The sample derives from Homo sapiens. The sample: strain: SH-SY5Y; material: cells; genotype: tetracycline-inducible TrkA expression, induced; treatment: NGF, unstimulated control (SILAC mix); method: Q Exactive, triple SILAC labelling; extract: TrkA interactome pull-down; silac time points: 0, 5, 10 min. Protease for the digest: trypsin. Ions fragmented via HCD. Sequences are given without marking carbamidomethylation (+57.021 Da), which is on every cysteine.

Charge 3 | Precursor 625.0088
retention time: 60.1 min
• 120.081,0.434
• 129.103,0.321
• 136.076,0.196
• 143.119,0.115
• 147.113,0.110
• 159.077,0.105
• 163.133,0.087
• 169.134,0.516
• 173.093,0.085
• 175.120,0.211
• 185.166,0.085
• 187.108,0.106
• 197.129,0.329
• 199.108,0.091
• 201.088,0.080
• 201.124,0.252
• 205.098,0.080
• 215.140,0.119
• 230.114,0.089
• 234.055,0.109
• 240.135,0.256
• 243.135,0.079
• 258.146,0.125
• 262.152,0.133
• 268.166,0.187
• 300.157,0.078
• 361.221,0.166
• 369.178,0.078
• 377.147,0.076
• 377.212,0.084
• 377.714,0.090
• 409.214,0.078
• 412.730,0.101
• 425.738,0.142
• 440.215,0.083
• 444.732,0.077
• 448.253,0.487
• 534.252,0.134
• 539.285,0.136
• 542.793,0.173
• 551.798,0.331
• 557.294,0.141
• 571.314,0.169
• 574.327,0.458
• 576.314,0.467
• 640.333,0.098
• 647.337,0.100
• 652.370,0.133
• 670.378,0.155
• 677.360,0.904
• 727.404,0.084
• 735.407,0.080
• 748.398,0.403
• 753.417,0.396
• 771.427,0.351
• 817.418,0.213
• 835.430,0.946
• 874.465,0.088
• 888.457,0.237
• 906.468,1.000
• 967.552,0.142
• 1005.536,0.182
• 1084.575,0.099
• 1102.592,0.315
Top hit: EKEAVITPVASATQSVSR
Match probability: 0.99
Modified residues: none | Calculated monoisotopic mass: 1871.9953 Da | Share of listed intensity explained: 76% | Protein match: Retinoblastoma-like protein 1 (RBL1, P28749) | Precursor neutral mass: 1872.005 Da | Residues the ladder does not order: E1-K2, E3-V5
Labelled peaks: 159.077 [int AS]; 169.134 [int PV-CO]; 173.093 [int AT]; 175.120 [y(1)]; 187.108 [int SV]; 197.129 [int PV]; 199.108 [int TP]; 201.088 [int EA]; 215.140 [int IT]; 230.114 [int TQ]; 240.135 [b(2)-H2O]; 258.146 [b(2)]; 262.152 [y(2)]; 268.166 [int PVA]; 300.157 [int EAV]; 361.221 [y(3)]; 369.178 [b(3)-H2O]; 377.212 [b(7)-H2O²⁺]; 409.214 [y(8)-H2O²⁺]; 425.738 [b(8)-H2O²⁺]; 440.215 [b(4)-H2O]; 444.732 [y(9)-H2O²⁺]; 448.253 [y(4)]; 539.285 [b(5)-H2O]; 542.793 [y(11)-H2O²⁺]; 551.798 [y(11)²⁺]; 557.294 [b(5)]; 576.314 [y(5)]; 652.370 [b(6)-H2O]; 670.378 [b(6)]; 677.360 [y(6)]; 735.407 [y(15)-NH3²⁺]; 748.398 [y(7)]; 753.417 [b(7)-H2O]; 771.427 [b(7)]; 817.418 [y(8)-H2O]; 835.430 [y(8)]; 888.457 [y(9)-H2O]; 906.468 [y(9)]; 967.552 [b(9)]; 1005.536 [y(10)]; 1084.575 [y(11)-H2O]; 1102.592 [y(11)]